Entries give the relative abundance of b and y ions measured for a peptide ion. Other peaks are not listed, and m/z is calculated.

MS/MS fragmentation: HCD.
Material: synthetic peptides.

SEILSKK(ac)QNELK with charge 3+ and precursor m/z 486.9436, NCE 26
147.113 4 y1
217.082 37 b2
260.197 6 y2
330.166 7 b3
465.274 7 y7^2+
503.282 2 y4
508.790 40 y8^2+
565.332 65 y9^2+
621.874 100 y10^2+
631.341 3 y5
686.396 6 y11^2+
801.446 6 y6
929.541 2 y7
1016.573 6 y8

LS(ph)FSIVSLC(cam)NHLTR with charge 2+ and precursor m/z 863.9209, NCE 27
175.119 8 y1
276.167 11 y2
281.090 1 b2
389.251 7 y3
500.753 3 y8^2+
515.190 3 b4
526.310 8 y4
550.287 7 y9^2+
606.830 7 y10^2+
640.353 12 y5
650.346 12 y11^2+
723.880 16 y12^2+
800.383 42 y6
807.379 4 y13^2+
913.467 23 y7
1000.499 100 y8
1099.568 65 y9
1212.652 11 y10
1299.684 10 y11

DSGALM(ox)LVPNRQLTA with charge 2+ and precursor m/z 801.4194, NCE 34
191.103 5 y2
203.066 2 b2
260.088 9 b3
331.125 21 b4
444.209 10 b5
588.346 2 y5
591.244 12 b6
702.389 2 y6
704.328 7 b7
799.442 100 y7
803.397 2 b8
898.510 19 y8
1011.595 15 y9
1158.630 6 y10
1271.714 1 y11

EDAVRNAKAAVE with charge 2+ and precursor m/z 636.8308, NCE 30
148.060 30 y1
245.077 12 b2
247.129 58 y2
316.114 21 b3
318.166 18 y3
442.733 18 b8^2+
478.251 57 b9^2+
513.770 91 b10^2+
514.796 73 y10^2+
563.304 100 b11^2+
572.309 19 y11^2+
756.363 41 b7
884.458 79 b8
955.496 37 b9
1026.533 40 b10

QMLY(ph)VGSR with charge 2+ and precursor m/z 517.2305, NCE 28
175.119 8 y1
260.106 10 b2
262.151 7 y2
319.172 62 y3
373.190 6 b3
387.681 75 y6^2+
418.241 88 y4
453.201 4 y7^2+
661.271 100 y5
774.355 99 y6
859.342 1 b7
905.395 15 y7

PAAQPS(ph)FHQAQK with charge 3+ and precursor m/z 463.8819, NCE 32
147.113 66 y1
169.097 100 b2
240.134 70 b3
275.171 13 y2
306.167 15 y5^2+
346.208 20 y3
368.193 53 b4
379.701 5 y6^2+
474.267 34 y4
511.726 4 y8^2+
558.237 4 b10^2+
611.326 35 y5
758.394 8 y6

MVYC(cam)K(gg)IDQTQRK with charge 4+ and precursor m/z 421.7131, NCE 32
147.113 34 y1
231.116 25 b2
266.664 8 y4^2+
303.214 16 y2
330.693 14 y5^2+
388.206 43 y6^2+
394.180 4 b3
430.891 6 y9^3+
431.272 29 y3
444.749 54 y7^2+
485.245 16 y10^3+
532.320 61 y4
565.817 33 y8^2+
645.833 76 y9^2+
660.379 61 y5
727.364 34 y10^2+
775.406 100 y6
888.490 59 y7
1130.628 7 y8

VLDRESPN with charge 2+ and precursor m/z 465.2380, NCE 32
133.061 6 y1
213.160 13 b2
230.114 61 y2
317.146 6 y3
484.288 6 b4
602.289 15 y5
613.330 11 b5
700.362 46 b6
717.316 100 y6
830.400 66 y7

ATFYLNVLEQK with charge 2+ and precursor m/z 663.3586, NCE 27
147.113 11 y1
173.092 28 b2
275.171 22 y2
320.160 21 b3
404.214 34 y3
422.250 3 y7^2+
483.224 14 b4
503.782 6 y8^2+
517.298 41 y4
577.316 18 y9^2+
596.308 5 b5
616.366 20 y5
627.840 2 y10^2+
710.351 2 b6
730.409 87 y6
809.419 7 b7
843.493 100 y7
922.503 2 b8
1006.557 77 y8
1153.625 38 y9

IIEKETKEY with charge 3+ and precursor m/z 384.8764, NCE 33
182.081 100 y1
227.175 7 b2
311.124 4 y2
399.206 32 y6^2+
439.219 34 y3
463.727 13 y7^2+
520.269 16 y8^2+
540.266 33 y4
669.309 41 y5
797.404 50 y6
926.447 20 y7